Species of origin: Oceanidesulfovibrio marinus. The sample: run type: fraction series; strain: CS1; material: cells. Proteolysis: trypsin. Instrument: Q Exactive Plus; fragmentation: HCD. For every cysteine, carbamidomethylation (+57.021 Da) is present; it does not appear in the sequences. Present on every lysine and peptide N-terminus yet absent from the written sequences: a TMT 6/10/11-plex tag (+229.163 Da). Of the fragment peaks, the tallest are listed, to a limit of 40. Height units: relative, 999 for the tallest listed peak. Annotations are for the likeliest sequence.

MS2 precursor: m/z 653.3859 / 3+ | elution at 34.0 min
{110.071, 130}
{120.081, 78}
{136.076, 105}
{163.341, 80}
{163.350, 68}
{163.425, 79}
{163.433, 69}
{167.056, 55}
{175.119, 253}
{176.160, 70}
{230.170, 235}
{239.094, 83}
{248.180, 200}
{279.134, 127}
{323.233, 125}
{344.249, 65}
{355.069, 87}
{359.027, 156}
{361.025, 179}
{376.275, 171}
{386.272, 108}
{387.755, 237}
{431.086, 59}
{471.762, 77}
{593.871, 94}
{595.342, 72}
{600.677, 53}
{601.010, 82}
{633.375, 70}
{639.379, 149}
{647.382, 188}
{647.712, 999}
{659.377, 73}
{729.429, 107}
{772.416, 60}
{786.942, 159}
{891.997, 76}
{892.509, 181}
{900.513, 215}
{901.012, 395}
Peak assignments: [(647.712, "parent-NH3+++"), (175.119, "y1"), (387.755, "y4++"), (230.170, "cleaved tag"), (647.382, "parent-H2O+++"), (786.942, "y12++"), (323.233, "y3++"), (386.272, "b1"), (729.429, "y11++"), (593.871, "y8++"), (471.762, "b7++"), (772.416, "b5")]
Possible identities:
1) RDAAEVALEEIKR (firm, 99%)
Cleavages seen: 7 of 12
Protein: Iron-containing alcohol dehydrogenase (DQK91_21595, A0A6P1Z9T4)
Residues: 321-333
Protein's organism: Oceanidesulfovibrio marinus
Measured neutral mass: 1957.136 Da
Order taken from the database: A3-E5, V6-A7, L8-E9, I11-K12